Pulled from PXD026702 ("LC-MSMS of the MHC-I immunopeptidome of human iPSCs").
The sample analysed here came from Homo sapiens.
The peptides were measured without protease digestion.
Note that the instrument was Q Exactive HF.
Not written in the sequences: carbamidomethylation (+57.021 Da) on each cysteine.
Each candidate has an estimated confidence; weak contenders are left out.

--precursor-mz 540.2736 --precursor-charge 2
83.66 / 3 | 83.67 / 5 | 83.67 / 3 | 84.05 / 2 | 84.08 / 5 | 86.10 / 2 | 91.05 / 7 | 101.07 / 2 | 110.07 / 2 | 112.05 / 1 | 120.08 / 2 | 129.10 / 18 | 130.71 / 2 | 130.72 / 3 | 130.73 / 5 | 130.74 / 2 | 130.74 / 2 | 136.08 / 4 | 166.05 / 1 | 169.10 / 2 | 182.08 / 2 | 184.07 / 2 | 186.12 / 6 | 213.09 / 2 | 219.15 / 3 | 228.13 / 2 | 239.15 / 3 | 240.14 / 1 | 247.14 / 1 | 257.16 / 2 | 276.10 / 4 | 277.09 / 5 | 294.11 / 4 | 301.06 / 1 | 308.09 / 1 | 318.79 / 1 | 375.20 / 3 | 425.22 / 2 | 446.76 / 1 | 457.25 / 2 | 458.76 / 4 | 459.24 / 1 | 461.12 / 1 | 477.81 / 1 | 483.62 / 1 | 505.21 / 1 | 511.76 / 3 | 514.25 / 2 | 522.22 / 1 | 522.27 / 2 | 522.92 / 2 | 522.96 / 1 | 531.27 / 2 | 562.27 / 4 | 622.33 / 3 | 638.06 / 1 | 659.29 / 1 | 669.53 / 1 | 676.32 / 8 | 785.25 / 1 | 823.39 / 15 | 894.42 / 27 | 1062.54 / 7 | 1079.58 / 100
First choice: GKAFNHRSY, probability 99%
Chemical formula: C48H70N16O13 | Calculated mass: 1078.5308 Da | Precursor mass error: +1.7 ppm | Order not shown by the fragments: R7-S8
Peak identities:
y(1)	182.08
y(3)	425.22
y(4)	562.27
y(5)	676.32
y(6)	823.39
y(7)	894.42
y(8) 2+	511.76
b(2)	186.12
b(3)	257.16
y(5)-NH3	659.29
b(2)-NH3	169.10
b(3)-H2O	239.15
b(3)-NH3	240.14
precursor-H2O 2+	531.27
immonium K-NH3	84.08
immonium H	110.07
immonium F	120.08
immonium Y	136.08